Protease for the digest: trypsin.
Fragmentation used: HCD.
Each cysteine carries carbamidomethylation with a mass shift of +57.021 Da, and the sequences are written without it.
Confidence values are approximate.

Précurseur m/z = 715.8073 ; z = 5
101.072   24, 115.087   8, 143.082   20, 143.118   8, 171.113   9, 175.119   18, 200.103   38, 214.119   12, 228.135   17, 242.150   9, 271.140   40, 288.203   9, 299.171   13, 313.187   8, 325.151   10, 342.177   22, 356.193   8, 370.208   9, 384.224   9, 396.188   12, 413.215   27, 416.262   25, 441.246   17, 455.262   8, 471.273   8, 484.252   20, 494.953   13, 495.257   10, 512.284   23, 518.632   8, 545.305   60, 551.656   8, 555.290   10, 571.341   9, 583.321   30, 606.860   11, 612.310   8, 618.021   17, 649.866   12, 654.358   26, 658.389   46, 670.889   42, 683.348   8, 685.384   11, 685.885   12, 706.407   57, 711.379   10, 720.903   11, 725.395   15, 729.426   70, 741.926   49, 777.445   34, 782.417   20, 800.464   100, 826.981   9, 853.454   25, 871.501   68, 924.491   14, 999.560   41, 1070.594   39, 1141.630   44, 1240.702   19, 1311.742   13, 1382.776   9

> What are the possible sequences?
LPVSLAGHPVVAAQAAAVQAAAAQAAVAAQAAALEQLR (confident)

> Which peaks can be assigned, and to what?
Q immonium = 101.072; internal AA-CO = 115.087; internal AA = 143.082; internal VA-CO = 143.118; internal VA = 171.113; y1 = 175.119; internal AQ = 200.103; internal AAA = 214.119; internal VQ = 228.135; internal QL = 242.150; internal AAQ = 271.140; y2 = 288.203; internal AVQ = 299.171; internal AAAV = 313.187; internal AAQA = 342.177; internal VAAQ = 370.208; y3 = 416.262; y4 = 545.305; b12++ = 571.341; b13++ = 606.860; y5 = 658.389; b14++ = 670.889; b15++ = 706.407; y6 = 729.426; b16++ = 741.926; b17++ = 777.445; y7 = 800.464; b18++ = 826.981; y8 = 871.501; y9 = 999.560; y10 = 1070.594; y11 = 1141.630; y12 = 1240.702; y13 = 1311.742; y14 = 1382.776

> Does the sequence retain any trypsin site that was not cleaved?
No.

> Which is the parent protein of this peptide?
AT-rich interactive domain-containing protein 3A (ARID3A, Q99856), residues 413 to 450.